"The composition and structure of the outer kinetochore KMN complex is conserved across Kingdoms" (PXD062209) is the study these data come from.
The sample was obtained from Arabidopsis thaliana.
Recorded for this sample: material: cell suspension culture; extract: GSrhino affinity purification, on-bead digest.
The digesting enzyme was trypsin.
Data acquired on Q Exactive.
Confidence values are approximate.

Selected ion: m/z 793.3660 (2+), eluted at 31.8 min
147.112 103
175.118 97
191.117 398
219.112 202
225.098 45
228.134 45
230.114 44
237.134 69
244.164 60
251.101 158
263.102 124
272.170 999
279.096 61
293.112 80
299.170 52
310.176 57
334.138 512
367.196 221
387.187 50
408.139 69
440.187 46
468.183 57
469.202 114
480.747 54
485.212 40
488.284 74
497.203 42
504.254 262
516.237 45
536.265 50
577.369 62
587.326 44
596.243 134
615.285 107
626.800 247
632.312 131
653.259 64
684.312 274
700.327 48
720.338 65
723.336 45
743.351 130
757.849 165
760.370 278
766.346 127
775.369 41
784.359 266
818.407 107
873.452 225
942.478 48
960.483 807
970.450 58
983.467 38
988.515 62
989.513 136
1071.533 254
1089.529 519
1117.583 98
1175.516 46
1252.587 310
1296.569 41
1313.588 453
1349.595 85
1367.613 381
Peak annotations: y1 = 147.112, y2 = 310.176, y3 = 367.196, y4 = 504.254, y5 = 632.312, y6 = 760.370, y7 = 873.452, y8 = 960.483, y8^2 = 480.747, y9 = 1089.529, y10 = 1252.587, y10^2 = 626.800, y11 = 1367.613, y11^2 = 684.312, y12^2 = 757.849, b2 = 219.112, b3 = 334.138, b4 = 497.203, y5-17 = 615.285, y6-17 = 743.351, y8-18 = 942.478, y9-18^2 = 536.265, y11-18 = 1349.595, a2 = 191.117, parent-18^2 = 784.359, DY-28 internal = 251.101, FD internal = 263.102, DY internal = 279.096, YE internal = 293.112, DYE internal = 408.139
Sequence: AFDYESLQQHGYK
Estimated confidence: confident
Other candidates: n/a
Formula: C72H100N18O23
Cleavages seen: 12 of 12
Observed mass: 1584.717 Da
Order not shown by the fragments: none